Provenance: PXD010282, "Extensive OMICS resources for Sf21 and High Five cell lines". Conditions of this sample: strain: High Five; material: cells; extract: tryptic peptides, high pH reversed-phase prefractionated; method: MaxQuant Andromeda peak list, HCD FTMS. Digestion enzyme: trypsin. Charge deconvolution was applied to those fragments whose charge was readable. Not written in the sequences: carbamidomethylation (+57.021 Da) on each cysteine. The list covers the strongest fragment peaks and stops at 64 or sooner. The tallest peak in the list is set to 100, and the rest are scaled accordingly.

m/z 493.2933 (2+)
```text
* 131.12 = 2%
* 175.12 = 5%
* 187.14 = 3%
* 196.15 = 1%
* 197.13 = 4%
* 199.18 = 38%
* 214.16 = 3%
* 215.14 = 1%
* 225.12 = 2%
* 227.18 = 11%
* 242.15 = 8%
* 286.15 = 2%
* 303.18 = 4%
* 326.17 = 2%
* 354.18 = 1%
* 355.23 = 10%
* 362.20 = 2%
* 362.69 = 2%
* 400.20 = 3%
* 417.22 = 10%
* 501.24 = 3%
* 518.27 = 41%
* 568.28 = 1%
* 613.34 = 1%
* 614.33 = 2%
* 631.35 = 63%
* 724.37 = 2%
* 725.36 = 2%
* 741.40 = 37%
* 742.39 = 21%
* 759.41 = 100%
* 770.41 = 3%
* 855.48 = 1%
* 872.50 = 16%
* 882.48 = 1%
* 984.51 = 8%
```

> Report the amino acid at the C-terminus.
That is arginine (R).

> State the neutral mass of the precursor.
The expression (m/z − 1.00728) × 2 evaluates to 984.572 Da.

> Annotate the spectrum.
175.12 is y1 | 303.18 is y2 | 417.22 is y3 | 518.27 is y4 | 631.35 is y5 | 759.41 is y6 | 872.50 is y7 | 227.18 is b2 | 355.23 is b3 | 286.15 is y2-NH3 | 400.20 is y3-NH3 | 501.24 is y4-NH3 | 613.34 is y5-H2O | 614.33 is y5-NH3 | 741.40 is y6-H2O | 742.39 is y6-NH3 | 199.18 is a2 | 187.14 is int LT-CO | 197.13 is int LT-H2O | 214.16 is int LQ-CO | 215.14 is int LT | 242.15 is int LQ

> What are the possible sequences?
LLQLTNQR (confident)